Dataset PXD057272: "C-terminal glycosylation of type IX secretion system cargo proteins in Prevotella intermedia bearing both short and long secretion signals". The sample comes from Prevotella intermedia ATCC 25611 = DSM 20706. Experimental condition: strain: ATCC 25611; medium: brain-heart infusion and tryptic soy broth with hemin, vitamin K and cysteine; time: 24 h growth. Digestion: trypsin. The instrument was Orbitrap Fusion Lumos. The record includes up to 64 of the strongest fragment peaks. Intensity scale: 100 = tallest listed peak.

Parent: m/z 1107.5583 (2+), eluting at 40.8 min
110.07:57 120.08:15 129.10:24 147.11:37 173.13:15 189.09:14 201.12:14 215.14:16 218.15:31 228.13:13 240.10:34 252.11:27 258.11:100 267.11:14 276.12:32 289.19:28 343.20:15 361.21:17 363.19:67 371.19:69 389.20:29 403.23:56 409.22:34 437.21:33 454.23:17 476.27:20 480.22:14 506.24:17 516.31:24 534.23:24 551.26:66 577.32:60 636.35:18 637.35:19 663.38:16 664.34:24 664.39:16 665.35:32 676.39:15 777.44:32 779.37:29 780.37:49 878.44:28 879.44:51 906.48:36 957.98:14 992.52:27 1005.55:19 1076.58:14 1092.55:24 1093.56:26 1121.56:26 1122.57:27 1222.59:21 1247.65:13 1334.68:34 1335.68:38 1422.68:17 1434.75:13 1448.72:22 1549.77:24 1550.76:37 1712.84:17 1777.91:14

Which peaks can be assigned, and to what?
y1 at 147.11 | y3 at 363.19 | y4 at 476.27 | y5 at 577.32 | y6 at 676.39 | y7 at 777.44 | y8 at 906.48 | y9 at 1005.55 | y10 at 1076.58 | y12 at 1247.65 | y13 at 1334.68 | y14 at 1448.72 | y16 at 1712.84 | b2 at 189.09 | b3 at 276.12 | b4 at 389.20 | y1-H2O at 129.10 | b3-H2O at 258.11 | b4-H2O at 371.19 | a4 at 361.21 | y13 isotope at 1335.68

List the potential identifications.
TSSIITYNSGNAVETVTISEK, 95%
Likely also present: LGEHNIDVLEGNEQFINAAK (2+, m/z 1106.05): y2 at 218.15 | y3 at 289.19 | y4 at 403.23 | b4 at 437.21 | y5 at 516.31 | b5 at 551.26 | y6 at 663.38 | b6 at 664.34 | b7 at 779.37 | b8 at 878.44